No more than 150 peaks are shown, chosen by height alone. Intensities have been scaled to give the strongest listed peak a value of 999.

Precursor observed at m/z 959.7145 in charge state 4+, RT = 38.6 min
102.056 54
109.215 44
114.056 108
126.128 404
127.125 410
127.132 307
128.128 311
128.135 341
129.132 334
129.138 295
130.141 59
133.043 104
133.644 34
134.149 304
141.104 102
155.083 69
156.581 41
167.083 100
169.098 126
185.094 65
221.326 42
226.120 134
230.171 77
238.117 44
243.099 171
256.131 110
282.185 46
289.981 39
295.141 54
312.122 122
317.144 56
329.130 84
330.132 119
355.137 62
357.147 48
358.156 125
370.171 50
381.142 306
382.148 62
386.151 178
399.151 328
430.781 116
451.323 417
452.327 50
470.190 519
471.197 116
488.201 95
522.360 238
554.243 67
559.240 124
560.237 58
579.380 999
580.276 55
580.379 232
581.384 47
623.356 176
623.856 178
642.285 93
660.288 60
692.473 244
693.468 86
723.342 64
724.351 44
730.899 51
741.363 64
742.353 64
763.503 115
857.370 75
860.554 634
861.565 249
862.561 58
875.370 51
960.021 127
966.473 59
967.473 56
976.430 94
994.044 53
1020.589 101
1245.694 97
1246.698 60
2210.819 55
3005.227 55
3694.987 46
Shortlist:
1. (ac)-AESSAATQSPSVSSSSSGAEPSALGGGGGSPGAC(cam)PALGAK(tmtpro): strong
PTMs: acetylation on the N-terminus, carbamidomethylation on C34 and a TMTpro tag on K40 | Chemical formula: C150[13C]7H256N44[15N]2O63S | Explained intensity: 79% | Bond coverage: 15 of 39 | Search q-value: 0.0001 | Organism: Mus musculus | Observed mass: 3834.829 Da
Labelled peaks: y3 = 579.380, y6 = 860.554, b5-H2O = 470.190, y1 = 451.323, reporter ion = 127.125, reporter ion = 126.128, reporter ion = 128.135, reporter ion = 129.132, b4-H2O = 399.151, reporter ion = 128.128, reporter ion = 127.132, reporter ion = 134.149, reporter ion = 129.138, y4 = 692.473, y2 = 522.360, y3 isotope = 580.379, y10++ isotope = 623.856, int. PGAC(cam) = 386.151, y10++ = 623.356, b2 = 243.099, int. PGA = 226.120, int. PA = 169.098, b6 = 559.240, b3-H2O = 312.122, b3 = 330.132, b5-H2O isotope = 471.197, y6++ = 430.781, y5 = 763.503, int. PSA = 256.131, b1 = 114.056, immonium C(cam) = 133.043, int. PA-CO = 141.104, y7 = 1020.589, int. SP-H2O = 167.083, y10 = 1245.694, b5 = 488.201, int. AC(cam)P = 329.130, b9-H2O = 857.370, int. PG = 155.083, int. PGAC(cam)PA = 554.243, int. SP = 185.094, y10 isotope = 1246.698, b7 = 660.288, reporter ion = 130.141, immonium E = 102.056, b9 = 875.370, y1 isotope = 452.327, y3 2nd isotope = 581.384, int. PAL = 282.185

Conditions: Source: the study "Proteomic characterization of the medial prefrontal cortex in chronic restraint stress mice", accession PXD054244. organism=Mus musculus. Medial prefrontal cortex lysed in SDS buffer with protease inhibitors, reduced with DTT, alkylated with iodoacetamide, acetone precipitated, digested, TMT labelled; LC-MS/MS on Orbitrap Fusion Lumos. Experimental condition: material: medial prefrontal cortex. Cleaved with trypsin. The instrument was Orbitrap Fusion Lumos.